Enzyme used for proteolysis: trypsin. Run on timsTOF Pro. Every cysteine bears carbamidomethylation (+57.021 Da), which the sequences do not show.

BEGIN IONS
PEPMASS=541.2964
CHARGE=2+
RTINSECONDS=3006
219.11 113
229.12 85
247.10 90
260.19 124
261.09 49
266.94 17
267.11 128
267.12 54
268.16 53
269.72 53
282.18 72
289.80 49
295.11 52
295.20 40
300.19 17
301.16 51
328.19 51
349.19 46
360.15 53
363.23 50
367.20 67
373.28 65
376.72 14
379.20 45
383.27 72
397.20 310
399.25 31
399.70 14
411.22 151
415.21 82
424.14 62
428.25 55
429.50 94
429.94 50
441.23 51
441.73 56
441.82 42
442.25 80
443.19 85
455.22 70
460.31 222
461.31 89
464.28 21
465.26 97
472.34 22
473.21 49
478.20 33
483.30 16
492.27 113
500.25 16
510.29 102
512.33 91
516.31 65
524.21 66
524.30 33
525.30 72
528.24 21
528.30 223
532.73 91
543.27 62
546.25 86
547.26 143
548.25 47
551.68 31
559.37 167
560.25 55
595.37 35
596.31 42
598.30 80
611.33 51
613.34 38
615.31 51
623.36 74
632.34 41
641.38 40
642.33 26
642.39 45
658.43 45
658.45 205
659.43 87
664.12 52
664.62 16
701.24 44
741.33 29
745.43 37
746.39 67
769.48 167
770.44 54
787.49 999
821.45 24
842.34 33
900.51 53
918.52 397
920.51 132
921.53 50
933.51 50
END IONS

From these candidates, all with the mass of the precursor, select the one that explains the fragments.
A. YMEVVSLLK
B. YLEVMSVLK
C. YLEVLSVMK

A: YMEVVSLLK.

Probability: 99%
Annotation:
- y2, 260.19
- a2, 267.12
- b2, 295.11
- y3, 373.28
- int VVSL, 399.25
- b3, 424.14
- y4, 460.31
- y5, 559.37
- y6, 658.45
- y7-H2O, 769.48
- y7, 787.49
- y8-H2O, 900.51
- y8, 918.52